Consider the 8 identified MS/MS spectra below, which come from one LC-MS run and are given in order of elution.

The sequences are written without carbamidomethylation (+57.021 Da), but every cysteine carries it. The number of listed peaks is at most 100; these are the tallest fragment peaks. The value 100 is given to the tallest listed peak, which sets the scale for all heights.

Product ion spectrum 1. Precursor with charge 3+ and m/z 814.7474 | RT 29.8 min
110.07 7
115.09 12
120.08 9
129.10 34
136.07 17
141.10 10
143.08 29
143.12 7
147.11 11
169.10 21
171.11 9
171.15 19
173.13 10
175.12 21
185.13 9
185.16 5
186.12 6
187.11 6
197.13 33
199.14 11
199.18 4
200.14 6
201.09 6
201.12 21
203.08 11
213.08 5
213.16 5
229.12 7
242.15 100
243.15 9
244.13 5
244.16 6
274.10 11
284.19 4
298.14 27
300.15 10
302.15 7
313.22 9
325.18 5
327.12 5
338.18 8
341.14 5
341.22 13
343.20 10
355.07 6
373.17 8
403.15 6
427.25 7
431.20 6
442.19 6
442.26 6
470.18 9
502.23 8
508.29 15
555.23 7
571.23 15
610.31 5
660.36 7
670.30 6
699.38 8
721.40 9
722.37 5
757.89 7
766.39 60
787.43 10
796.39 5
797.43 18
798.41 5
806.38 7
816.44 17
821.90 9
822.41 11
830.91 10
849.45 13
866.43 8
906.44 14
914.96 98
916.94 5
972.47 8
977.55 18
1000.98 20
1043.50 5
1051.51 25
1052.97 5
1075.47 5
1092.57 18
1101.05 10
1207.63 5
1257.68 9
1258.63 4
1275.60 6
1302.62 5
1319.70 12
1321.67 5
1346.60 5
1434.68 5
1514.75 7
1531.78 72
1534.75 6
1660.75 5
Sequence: AAVVTGDPAEPDNLDKQNVGIYR
Confidence in the match: confident
Alternative assignments: n/a
Mods: none; Elemental formula: C105H168N30O37; Theoretical neutral mass: 2441.2187 Da; Error: +0.7 ppm; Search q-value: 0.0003; Order taken from the database: P11-D12, N13-L14, N18-V19, G20-I21
Identified fragments: 115.09 = a(2), 136.07 = immonium Y, 141.10 = internal PA-CO, 143.08 = b(2), 143.12 = internal AV-CO, 169.10 = internal PA, 171.11 = internal AV, 171.15 = internal VV-CO, 173.13 = internal VT-CO, 175.12 = y(1), 199.14 = internal VV, 201.09 = internal AE, 201.12 = internal VT, 229.12 = internal LD, 242.15 = b(3), 274.10 = internal TGD, 298.14 = internal PAE, 313.22 = a(4), 338.18 = y(2), 341.22 = b(4), 373.17 = internal VTGD, 442.26 = b(5), 508.29 = y(4), 660.36 = y(11)++, 721.40 = y(6), 766.39 = y(13)++, 821.90 = y(14)-H2O++, 822.41 = y(14)-H2O++ 13C, 830.91 = y(14)++, 849.45 = y(7), 866.43 = y(15)++, 906.44 = y(16)-NH3++, 914.96 = y(16)++, 972.47 = y(17)++, 977.55 = y(8), 1000.98 = y(18)++, 1051.51 = y(19)++, 1092.57 = y(9), 1101.05 = y(20)++, 1319.70 = y(11), 1514.75 = y(13)-NH3, 1531.78 = y(13)

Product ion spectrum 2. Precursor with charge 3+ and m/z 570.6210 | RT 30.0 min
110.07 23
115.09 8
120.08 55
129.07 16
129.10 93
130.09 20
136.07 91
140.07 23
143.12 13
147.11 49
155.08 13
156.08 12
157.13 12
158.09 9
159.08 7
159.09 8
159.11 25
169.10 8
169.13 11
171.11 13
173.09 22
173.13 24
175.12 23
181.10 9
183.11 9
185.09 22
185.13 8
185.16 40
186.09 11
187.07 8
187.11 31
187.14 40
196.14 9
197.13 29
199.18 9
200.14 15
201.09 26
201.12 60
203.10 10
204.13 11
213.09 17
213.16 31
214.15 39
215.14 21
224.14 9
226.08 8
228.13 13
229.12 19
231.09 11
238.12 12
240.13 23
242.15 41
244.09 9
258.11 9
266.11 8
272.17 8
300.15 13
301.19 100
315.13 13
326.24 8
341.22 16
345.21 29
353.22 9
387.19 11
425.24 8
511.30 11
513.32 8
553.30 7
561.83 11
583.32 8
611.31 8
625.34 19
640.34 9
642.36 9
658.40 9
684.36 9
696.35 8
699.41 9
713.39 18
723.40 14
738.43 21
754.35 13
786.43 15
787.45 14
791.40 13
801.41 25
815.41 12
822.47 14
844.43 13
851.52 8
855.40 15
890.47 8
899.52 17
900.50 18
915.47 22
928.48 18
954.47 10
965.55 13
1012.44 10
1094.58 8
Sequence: ETAENAENLLNHNLK
Confidence in the match: probable
Alternative assignments: n/a
Mods: none; Elemental formula: C71H116N22O27; Theoretical neutral mass: 1708.8380 Da; Error: +1.8 ppm; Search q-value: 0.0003; Order taken from the database: E1-T2, A3-E4, H12-L14
Identified fragments: 110.07 = immonium H, 129.10 = y(1)-H2O, 130.09 = y(1)-NH3, 147.11 = y(1), 203.10 = a(2), 213.09 = b(2)-H2O, 231.09 = b(2), 511.30 = y(4), 583.32 = y(10)++, 625.34 = y(5), 640.34 = y(11)++, 696.35 = y(12)-NH3++, 738.43 = y(6), 851.52 = y(7), 965.55 = y(8), 1094.58 = y(9)

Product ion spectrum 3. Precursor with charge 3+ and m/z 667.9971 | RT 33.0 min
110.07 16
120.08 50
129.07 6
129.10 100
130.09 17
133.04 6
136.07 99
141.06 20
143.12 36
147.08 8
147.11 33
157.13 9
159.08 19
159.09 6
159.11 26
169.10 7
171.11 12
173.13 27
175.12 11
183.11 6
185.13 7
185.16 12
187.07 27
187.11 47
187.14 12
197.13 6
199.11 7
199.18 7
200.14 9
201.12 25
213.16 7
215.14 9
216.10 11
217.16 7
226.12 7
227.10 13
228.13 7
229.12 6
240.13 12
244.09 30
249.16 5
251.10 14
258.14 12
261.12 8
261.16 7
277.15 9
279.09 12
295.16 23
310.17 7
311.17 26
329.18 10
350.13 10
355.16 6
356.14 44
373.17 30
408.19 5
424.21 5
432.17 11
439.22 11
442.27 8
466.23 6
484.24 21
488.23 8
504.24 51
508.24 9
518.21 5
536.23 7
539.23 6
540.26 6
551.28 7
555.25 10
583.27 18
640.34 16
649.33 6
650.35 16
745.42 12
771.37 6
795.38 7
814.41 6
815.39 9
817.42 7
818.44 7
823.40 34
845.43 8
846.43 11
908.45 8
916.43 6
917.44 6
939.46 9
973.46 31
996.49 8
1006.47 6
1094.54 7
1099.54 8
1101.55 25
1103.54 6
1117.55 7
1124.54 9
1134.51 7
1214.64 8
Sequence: ADGIGSTDAIKGTYLDNYK
Confidence in the match: confident
Alternative assignments: n/a
Mods: none; Elemental formula: C87H136N22O32; Theoretical neutral mass: 2000.9691 Da; Error: +0.2 ppm; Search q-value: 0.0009; Order taken from the database: A1-D2, G5-A9, Y14-N17
Identified fragments: 129.10 = y(1)-H2O, 130.09 = y(1)-NH3, 136.07 = immonium Y, 147.08 = y(2)-NH3++, 147.11 = y(1), 159.08 = a(2), 187.07 = b(2), 216.10 = a(3), 228.13 = internal GIG, 240.13 = internal IGS-H2O, 244.09 = b(3), 258.14 = internal IGS, 261.12 = y(4)-H2O++, 310.17 = y(2), 408.19 = y(6)++, 551.28 = y(9)++, 815.39 = y(6), 823.40 = y(15)++, 908.45 = y(17)++, 916.43 = y(7), 917.44 = y(7) 13C, 973.46 = y(8), 1101.55 = y(9), 1214.64 = y(10)

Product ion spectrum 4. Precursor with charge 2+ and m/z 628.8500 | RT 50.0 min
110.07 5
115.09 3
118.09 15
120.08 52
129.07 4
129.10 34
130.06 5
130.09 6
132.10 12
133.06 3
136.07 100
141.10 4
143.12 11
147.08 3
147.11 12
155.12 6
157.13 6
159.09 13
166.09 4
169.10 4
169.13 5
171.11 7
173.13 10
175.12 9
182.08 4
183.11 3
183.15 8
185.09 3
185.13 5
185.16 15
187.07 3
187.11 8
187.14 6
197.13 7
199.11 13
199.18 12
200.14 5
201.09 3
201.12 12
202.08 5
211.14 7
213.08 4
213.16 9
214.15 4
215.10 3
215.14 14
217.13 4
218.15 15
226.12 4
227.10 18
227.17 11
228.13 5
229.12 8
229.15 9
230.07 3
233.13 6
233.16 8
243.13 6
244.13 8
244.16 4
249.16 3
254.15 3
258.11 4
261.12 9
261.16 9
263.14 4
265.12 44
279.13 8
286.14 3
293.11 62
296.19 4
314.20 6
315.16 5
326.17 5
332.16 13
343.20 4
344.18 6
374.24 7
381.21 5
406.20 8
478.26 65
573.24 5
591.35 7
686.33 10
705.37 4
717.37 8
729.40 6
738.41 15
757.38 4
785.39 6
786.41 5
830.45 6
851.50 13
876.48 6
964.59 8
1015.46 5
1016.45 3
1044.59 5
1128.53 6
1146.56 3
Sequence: YEILFIPYAK
Confidence in the match: confident
Alternative assignments: n/a
Mods: none; Elemental formula: C64H93N11O15; Theoretical neutral mass: 1255.6853 Da; Error: +0.1 ppm; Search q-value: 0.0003; Order taken from the database: Y1-E2
Identified fragments: 120.08 = immonium F, 129.10 = y(1)-H2O, 130.09 = y(1)-NH3, 136.07 = immonium Y, 147.11 = y(1), 183.15 = internal IP-CO, 199.18 = internal IL-CO, 200.14 = y(2)-H2O, 201.12 = y(2)-NH3, 211.14 = internal IP, 215.14 = internal EI-CO, 218.15 = y(2), 227.17 = internal IL, 233.13 = internal PY-CO, 233.16 = internal LF-CO, 243.13 = internal EI, 261.12 = internal PY, 261.16 = internal LF, 265.12 = a(2), 293.11 = b(2), 332.16 = internal PYA, 374.24 = internal ILF, 381.21 = y(3), 406.20 = b(3), 478.26 = y(4), 591.35 = y(5), 738.41 = y(6), 851.50 = y(7), 876.48 = b(7), 964.59 = y(8)

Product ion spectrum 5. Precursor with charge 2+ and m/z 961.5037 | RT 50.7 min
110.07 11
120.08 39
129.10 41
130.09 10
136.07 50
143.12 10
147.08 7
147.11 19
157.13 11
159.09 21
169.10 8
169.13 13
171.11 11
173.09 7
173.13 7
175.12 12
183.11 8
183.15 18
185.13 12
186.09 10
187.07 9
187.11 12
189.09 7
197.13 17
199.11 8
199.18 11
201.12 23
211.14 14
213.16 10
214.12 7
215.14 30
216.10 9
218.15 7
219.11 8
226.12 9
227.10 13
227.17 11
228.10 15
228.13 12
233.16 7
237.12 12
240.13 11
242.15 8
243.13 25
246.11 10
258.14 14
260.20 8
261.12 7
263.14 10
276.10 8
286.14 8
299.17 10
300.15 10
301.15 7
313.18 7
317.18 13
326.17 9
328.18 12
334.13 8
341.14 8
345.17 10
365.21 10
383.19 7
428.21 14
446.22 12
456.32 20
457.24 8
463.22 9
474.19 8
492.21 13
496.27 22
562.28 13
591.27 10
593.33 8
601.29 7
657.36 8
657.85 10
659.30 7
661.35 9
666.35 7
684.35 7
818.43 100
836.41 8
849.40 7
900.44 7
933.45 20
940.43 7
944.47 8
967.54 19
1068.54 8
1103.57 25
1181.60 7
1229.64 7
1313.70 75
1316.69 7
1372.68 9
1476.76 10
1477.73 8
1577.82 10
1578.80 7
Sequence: STGVTYPLGLDPGADIFAK
Confidence in the match: confident
Alternative assignments: n/a
Mods: none; Elemental formula: C88H136N20O28; Theoretical neutral mass: 1920.9833 Da; Error: +5.0 ppm; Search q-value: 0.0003; Order taken from the database: S1-T2, P7-L8, G9-L10, P12-A14, D15-I16
Identified fragments: 120.08 = immonium F, 129.10 = y(1)-H2O, 130.09 = y(1)-NH3, 136.07 = immonium Y, 147.11 = y(1), 189.09 = b(2), 201.12 = y(2)-NH3, 218.15 = y(2), 226.12 = internal PGA, 228.10 = b(3)-H2O, 240.13 = internal TGV-H2O, 246.11 = b(3), 258.14 = internal TGV, 286.14 = internal GLD, 300.15 = internal ADI, 317.18 = a(4), 326.17 = internal LDP, 341.14 = internal DPGA, 345.17 = b(4), 365.21 = y(3), 383.19 = internal GLDP, 428.21 = b(5)-H2O, 446.22 = b(5), 496.27 = internal PLGLD, 591.27 = b(6)-H2O, 593.33 = y(5), 601.29 = internal PGADIF, 657.36 = y(13)++, 818.43 = y(8), 933.45 = y(9), 1103.57 = y(11), 1313.70 = y(13), 1476.76 = y(14), 1577.82 = y(15)

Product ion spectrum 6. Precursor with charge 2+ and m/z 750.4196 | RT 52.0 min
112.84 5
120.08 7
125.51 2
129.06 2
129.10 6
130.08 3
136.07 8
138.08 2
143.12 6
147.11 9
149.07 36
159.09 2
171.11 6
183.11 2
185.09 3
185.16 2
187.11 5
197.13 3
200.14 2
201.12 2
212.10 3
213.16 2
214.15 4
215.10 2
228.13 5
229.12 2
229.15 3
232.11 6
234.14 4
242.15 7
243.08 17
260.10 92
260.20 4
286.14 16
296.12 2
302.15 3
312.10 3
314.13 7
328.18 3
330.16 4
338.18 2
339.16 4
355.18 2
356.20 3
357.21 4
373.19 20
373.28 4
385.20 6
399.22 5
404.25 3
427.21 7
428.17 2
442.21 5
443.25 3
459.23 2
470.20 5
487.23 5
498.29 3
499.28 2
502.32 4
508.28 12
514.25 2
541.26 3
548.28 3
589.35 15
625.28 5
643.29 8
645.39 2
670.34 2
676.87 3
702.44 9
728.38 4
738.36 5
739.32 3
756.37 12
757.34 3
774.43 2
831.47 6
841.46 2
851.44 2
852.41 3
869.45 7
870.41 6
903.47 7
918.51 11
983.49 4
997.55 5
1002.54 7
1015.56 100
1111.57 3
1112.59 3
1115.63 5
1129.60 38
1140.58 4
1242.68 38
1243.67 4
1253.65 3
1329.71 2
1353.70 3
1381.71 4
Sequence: AVDVLVEELQAVSK
Confidence in the match: probable
Alternative assignments: n/a
Mods: none; Elemental formula: C66H114N16O23; Theoretical neutral mass: 1498.8243 Da; Error: +0.2 ppm; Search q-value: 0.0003; Order taken from the database: A1-V2, L9-Q10, A11-V12
Identified fragments: 129.10 = y(1)-H2O, 130.08 = y(1)-NH3, 143.12 = a(2), 147.11 = y(1), 171.11 = b(2), 234.14 = y(2), 286.14 = b(3), 357.21 = a(4), 385.20 = b(4), 404.25 = y(4), 498.29 = b(5), 645.39 = y(6), 774.43 = y(7), 903.47 = y(8), 1002.54 = y(9), 1115.63 = y(10), 1329.71 = y(12), 1353.70 = b(13)

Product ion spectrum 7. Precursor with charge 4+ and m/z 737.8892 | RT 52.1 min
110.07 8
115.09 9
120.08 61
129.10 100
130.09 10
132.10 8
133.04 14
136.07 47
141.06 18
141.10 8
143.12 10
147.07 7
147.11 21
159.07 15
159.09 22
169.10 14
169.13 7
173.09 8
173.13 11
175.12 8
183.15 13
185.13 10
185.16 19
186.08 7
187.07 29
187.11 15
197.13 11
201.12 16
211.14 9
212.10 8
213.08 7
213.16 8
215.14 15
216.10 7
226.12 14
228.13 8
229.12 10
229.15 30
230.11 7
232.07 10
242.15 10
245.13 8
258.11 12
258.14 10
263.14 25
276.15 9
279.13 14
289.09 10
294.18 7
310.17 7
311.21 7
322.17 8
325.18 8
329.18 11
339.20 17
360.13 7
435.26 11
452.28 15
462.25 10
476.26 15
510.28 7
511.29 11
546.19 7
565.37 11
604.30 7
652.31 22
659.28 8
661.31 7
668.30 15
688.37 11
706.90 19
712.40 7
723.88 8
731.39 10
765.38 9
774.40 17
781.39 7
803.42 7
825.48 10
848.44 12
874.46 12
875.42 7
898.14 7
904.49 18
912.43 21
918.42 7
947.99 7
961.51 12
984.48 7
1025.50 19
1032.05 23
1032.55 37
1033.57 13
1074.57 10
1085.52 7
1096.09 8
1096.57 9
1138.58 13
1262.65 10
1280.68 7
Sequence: ADACQIVKPAFSLTADDIKTEVLSVEK
Confidence in the match: confident
Alternative assignments: n/a
Mods: only the fixed ones; Elemental formula: C129H214N32O44S; Theoretical neutral mass: 2947.5212 Da; Error: +2.2 ppm; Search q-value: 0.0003; Order taken from the database: A1-D2, C4-Q5, P9-A10, S12-L13, D16-K19, T20-L23, S24-V25
Identified fragments: 120.08 = immonium F, 129.10 = y(1)-H2O, 130.09 = y(1)-NH3, 133.04 = immonium C(cam), 147.11 = y(1), 159.07 = a(2), 187.07 = b(2), 230.11 = a(3), 258.11 = b(3), 258.14 = y(2)-H2O, 276.15 = y(2), 360.13 = internal ACQ, 462.25 = y(4), 546.19 = b(5), 659.28 = b(6), 688.37 = y(12)++, 723.88 = y(13)++, 765.38 = y(14)-H2O++, 774.40 = y(14)++, 874.46 = y(16)++, 904.49 = y(8), 947.99 = y(17)++, 1032.05 = y(19)++, 1032.55 = y(19)++ 13C, 1096.09 = y(20)++

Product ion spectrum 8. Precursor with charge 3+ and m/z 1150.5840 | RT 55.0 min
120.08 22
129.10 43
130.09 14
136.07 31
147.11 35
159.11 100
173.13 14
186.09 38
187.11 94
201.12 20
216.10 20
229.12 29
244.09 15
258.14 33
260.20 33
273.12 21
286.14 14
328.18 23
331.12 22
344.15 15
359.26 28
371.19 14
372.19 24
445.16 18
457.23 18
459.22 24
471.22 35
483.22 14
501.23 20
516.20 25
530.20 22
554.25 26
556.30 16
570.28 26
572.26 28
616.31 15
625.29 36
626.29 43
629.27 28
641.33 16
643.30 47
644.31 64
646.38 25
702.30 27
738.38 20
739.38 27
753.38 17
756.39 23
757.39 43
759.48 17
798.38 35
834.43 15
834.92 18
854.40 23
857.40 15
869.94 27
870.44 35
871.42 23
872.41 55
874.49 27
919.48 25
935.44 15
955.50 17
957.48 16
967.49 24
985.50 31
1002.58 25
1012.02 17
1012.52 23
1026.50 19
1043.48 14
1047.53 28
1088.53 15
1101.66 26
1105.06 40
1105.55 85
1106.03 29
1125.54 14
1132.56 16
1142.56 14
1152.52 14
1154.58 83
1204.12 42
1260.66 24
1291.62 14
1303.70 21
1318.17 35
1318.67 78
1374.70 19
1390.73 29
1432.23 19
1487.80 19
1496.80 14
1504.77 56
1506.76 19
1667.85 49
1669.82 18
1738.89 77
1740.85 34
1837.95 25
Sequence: SVANSQDIDLVVDANAVAYNSSDVKDITADVLK
Confidence in the match: confident
Alternative assignments: n/a
Mods: none; Elemental formula: C147H241N39O56; Theoretical neutral mass: 3448.7209 Da; Error: +2.7 ppm; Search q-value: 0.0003; Order taken from the database: S1-V2, N15-A16, S22-D23, D26-I27, T28-D30
Identified fragments: 129.10 = y(1)-H2O, 130.09 = y(1)-NH3, 136.07 = immonium Y, 147.11 = y(1), 159.11 = a(2), 186.09 = internal AN, 187.11 = b(2), 201.12 = internal DI-CO, 216.10 = internal SQ, 229.12 = internal DI, 244.09 = internal QD, 258.14 = b(3), 260.20 = y(2), 273.12 = internal ANS, 286.14 = internal VDA, 328.18 = internal DLV, 331.12 = internal SQD, 344.15 = internal DID, 359.26 = y(3), 372.19 = b(4), 457.23 = internal DIDL, 459.22 = b(5), 646.38 = y(6), 702.30 = b(7), 834.43 = y(15)++, 834.92 = y(15)++ 13C, 869.94 = y(16)++, 870.44 = y(16)++ 13C, 874.49 = y(8), 919.48 = y(17)++, 1002.58 = y(9), 1012.02 = y(19)++, 1012.52 = y(19)++ 13C, 1043.48 = b(10), 1047.53 = y(20)++, 1101.66 = y(10), 1105.06 = y(21)++, 1125.54 = b(11)-NH3, 1142.56 = b(11), 1154.58 = y(22)++, 1204.12 = y(23)++, 1260.66 = y(24)++, 1303.70 = y(12), 1318.17 = y(25)++, 1318.67 = y(25)++ 13C, 1374.70 = y(26)++, 1390.73 = y(13), 1432.23 = y(27)++, 1504.77 = y(14), 1667.85 = y(15), 1738.89 = y(16), 1837.95 = y(17)

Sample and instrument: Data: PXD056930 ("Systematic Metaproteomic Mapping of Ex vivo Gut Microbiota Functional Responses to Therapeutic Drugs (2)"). Sample conditions: organism: human gut metagenome; material: feces (ex vivo cultured gut microbiota). The protease here was trypsin. Acquisition details: instrument Orbitrap Exploris 480, fragmentation HCD.